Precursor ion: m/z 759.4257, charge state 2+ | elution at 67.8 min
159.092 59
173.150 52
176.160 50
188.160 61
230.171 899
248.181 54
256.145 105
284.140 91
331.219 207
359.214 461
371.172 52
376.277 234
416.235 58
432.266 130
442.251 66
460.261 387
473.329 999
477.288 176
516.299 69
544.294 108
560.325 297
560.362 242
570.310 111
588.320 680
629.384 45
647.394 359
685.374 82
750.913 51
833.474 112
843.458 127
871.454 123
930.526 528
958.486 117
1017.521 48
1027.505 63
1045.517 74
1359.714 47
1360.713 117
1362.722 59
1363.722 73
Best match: (+229.16)-ETQPWSSPK(+229.16) - 0.99
Mods: a TMT 6/10/11-plex tag on the N-terminus and a TMT 6/10/11-plex tag on K9
Chemical formula: C63[13C]8H110N14[15N]2O20
Mass error: +5.1 ppm
Cleavages seen: 8 of 8
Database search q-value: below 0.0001
Source protein: Neurofibromin (Nf1, Q04690)
Precursor neutral mass: 1516.837 Da
Residues the ladder does not order: none
Marked peaks: 376.28 y1; 473.33 y2; 560.36 y3; 647.39 y4; 833.47 y5; 930.53 y6; 359.21 b1; 460.26 b2; 588.32 b3; 685.37 b4; 871.45 b5; 958.49 b6; 1045.52 b7; 629.38 y4-H2O; 442.25 b2-H2O; 570.31 b3-H2O; 1027.51 b7-H2O; 331.22 a1; 432.27 a2; 560.33 a3; 843.46 a5; 1017.52 a7; 750.91 precursor-NH3^2; 256.15 internal PW-CO; 284.14 internal PW; 371.17 internal PWS; 159.09 immonium W; 230.17 intact tag

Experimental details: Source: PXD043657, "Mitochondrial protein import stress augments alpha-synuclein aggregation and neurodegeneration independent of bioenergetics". The sample was sourced from Mus musculus. Conditions of this sample: material: spinal cord, Triton X-100 insoluble fraction; extract: 0.5% Triton X-100 insoluble fraction. Proteolysis was carried out with trypsin. The measurements were made on Orbitrap Fusion Lumos.